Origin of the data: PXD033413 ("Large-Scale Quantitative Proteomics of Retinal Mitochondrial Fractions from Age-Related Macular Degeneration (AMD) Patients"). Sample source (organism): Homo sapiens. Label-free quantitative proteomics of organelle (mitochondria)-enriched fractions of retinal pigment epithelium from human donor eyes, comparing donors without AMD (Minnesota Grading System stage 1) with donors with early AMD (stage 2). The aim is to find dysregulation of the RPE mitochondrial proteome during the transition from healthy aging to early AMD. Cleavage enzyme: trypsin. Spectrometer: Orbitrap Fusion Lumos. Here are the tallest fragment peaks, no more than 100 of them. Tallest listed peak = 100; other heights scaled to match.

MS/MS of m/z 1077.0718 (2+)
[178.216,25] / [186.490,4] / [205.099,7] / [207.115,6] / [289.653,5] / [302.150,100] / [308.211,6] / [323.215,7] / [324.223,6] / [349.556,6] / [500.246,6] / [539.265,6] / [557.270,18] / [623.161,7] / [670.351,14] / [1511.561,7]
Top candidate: EAGLFGLVNNAGVAGIIGPTPW
Confidence: 0.60
Precursor neutral mass: 2152.129 Da
Peaks accounted for: y1 205.099, y2 302.150, y4 500.246, y5-H2O 539.265, y5 557.270, y6 670.351